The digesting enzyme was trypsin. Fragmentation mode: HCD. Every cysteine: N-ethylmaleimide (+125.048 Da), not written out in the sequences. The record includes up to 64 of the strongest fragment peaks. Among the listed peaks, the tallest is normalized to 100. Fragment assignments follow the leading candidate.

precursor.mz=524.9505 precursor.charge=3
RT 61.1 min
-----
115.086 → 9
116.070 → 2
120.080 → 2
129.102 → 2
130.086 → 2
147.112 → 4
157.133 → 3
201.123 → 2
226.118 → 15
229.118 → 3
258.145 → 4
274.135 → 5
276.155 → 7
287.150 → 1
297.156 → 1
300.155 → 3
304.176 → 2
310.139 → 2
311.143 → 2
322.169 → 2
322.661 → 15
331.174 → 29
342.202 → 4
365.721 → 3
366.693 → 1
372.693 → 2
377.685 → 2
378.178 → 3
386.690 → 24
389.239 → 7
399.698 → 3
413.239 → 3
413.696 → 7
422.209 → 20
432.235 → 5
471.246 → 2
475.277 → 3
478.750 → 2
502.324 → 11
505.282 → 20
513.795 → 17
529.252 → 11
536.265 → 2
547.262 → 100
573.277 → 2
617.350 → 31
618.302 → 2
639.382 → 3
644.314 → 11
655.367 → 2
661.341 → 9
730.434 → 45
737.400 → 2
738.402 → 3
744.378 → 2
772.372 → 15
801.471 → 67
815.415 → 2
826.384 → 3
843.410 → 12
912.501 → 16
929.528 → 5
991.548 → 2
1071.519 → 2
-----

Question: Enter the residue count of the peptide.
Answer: It has 14 residues.

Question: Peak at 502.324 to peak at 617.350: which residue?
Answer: With a residue mass of 115.027, aspartate (D) matches the gap of 115.026.

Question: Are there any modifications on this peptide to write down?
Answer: None to report.

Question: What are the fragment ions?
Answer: {"y1+ +K": 147.11, "y2+ +E": 276.16, "y3+ +L": 389.24, "y4+ +L": 502.32, "y5+ +D": 617.35, "y6+ +L": 730.43, "y6++": 365.72, "y7+ +A": 801.47, "y8+ +Q": 929.53, "y9++ +P": 513.80, "b2+ +FR": 304.18, "b4+ +GA": 432.24, "b5+ +D": 547.26, "b5++": 274.14, "b6+ +P": 644.31, "b6++": 322.66, "b7+ +Q": 772.37, "b7++": 386.69, "b8+ +A": 843.41, "b8++": 422.21, "b9++ +L": 478.75, "b10+ +D": 1071.52, "b10++": 536.27, "y1-H2O+": 129.10, "y1-NH3+": 130.09, "y2-H2O+": 258.15, "y8-NH3+": 912.50, "y9-NH3++": 505.28, "b2-NH3+": 287.15, "b5-H2O+": 529.25, "b7-H2O++": 377.69, "b7-NH3++": 378.18, "b8-NH3+": 826.38, "b8-NH3++": 413.70, "a7+": 744.38, "a8+": 815.42, "LD-CO internal": 201.12, "PQ internal": 226.12, "LD internal": 229.12, "PQA internal": 297.16, "ALD internal": 300.16, "LDL internal": 342.20, "ALDL internal": 413.24, "DLLE internal": 471.25, "immonium F": 120.08}

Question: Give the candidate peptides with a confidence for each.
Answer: FRGADPQALDLLEK [99%]

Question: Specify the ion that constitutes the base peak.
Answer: That peak, m/z 547.262, is b5+: the first 5 residues (FRGAD), charge 1+.

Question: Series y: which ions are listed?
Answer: y1, y2, y3, y4, y5, y6, y7, y8 and y9.